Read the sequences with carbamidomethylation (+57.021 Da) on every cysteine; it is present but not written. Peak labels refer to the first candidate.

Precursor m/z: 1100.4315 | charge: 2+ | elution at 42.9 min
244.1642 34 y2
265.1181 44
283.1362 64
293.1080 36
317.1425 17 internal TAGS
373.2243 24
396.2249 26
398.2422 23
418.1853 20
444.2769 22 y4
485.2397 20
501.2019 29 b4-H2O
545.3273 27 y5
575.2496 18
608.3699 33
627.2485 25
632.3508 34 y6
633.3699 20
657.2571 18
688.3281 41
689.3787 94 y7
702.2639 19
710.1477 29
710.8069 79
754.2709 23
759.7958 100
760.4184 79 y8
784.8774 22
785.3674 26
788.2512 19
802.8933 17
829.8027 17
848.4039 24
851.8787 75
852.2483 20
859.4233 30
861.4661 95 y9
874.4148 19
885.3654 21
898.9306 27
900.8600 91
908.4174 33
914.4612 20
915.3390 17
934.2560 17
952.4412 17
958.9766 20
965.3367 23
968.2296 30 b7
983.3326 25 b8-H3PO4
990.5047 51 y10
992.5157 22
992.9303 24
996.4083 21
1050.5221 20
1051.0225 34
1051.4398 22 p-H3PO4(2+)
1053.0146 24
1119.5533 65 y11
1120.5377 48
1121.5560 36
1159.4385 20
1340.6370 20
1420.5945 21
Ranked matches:
1) EELM(ox)S(ph)S(ph)DLEETAGSTSIPK - 0.99
Mods: oxidation on M4, phosphorylation on S5 and phosphorylation on S6
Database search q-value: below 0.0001
Protein match: Nucleolar protein 56 (NOP56, O00567)
Residues: 515-533
Measured neutral mass: 2198.848 Da

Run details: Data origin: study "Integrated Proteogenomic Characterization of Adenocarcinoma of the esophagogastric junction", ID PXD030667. organism=Homo sapiens. The digesting enzyme was trypsin. The instrument in this experiment was autoflex.